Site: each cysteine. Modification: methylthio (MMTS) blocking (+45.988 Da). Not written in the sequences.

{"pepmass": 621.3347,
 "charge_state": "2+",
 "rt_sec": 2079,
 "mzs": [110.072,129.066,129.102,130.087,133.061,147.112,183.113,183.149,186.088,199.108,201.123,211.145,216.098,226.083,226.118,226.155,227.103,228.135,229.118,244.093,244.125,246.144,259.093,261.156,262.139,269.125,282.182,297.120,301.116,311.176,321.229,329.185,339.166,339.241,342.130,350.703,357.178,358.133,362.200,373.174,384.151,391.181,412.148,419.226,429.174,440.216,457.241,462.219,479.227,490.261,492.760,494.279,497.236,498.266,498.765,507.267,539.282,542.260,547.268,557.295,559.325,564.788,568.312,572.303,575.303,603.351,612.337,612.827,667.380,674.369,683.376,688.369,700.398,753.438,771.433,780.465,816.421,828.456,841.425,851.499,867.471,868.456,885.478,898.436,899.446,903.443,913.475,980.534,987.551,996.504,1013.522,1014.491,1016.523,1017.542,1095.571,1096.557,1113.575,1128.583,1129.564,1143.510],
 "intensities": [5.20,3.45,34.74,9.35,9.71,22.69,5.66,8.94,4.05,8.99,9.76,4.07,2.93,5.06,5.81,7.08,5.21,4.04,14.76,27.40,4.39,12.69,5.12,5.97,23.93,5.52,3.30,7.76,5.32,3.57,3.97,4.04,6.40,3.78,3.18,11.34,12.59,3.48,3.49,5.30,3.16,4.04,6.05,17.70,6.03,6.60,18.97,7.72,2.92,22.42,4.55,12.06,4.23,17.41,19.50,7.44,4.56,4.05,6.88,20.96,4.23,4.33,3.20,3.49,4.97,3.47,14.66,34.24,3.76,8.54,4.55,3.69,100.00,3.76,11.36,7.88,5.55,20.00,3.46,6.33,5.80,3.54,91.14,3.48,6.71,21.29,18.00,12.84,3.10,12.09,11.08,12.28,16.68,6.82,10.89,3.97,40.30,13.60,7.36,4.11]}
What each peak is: 147.112: y1 +K, 262.139: y2 +D, 391.181: y3 +E, 462.219: y4 +A, 575.303: y5 +L, 674.369: y6 +V, 903.443: y8 +ND, 1016.523: y9 +I, 1113.575: y10 +P, 557.295: y10++, 226.155: b2 +KP, 339.241: b3 +I, 568.312: b5 +ND, 667.380: b6 +V, 780.465: b7 +L, 851.499: b8 +A, 980.534: b9 +E, 1095.571: b10 +D, 129.102: y1-H2O, 130.087: y1-NH3, 244.125: y2-H2O, 373.174: y3-H2O, 1096.557: y10-NH3, 321.229: b3-H2O, 539.282: b10-H2O++, 612.337: p-H2O++, 612.827: p-NH3++, 440.216: int PIND
What it could be:
- KPINDVLAEDK (prob. 0.90)
PTMs: none | Monoisotopic mass: 1240.6663 Da | Intensity explained: 32% | Cleavages seen: 9 of 10 | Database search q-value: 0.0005 | Protein: Mitochondrial ribosomal protein S22 (Mrps22, Q0D2L2) | Residues: 135-145 | Species: Rattus norvegicus | Neutral mass: 1240.655 Da | Order taken from the database: N4-D5
Another precursor seems to contribute: LDQGGAPLAGTNK (2+), giving 229.118: b2, 261.156: y2, 357.178: b3, 362.200: y3, 419.226: y4, 490.261: y5, 542.260: b6, 603.351: y6, 700.398: y7, 771.433: y8, 828.456: y9, 885.478: y10

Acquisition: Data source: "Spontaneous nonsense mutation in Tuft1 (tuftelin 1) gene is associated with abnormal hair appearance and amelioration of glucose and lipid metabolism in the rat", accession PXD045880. Sampled organism(s): Rattus norvegicus. Conditions of this sample: strain: BXH6 recombinant inbred; material: liver; genotype: Tuft1 nonsense mutant. The peptides come from proteins digested with trypsin. Instrument = Orbitrap Exploris 480; fragmentation = HCD.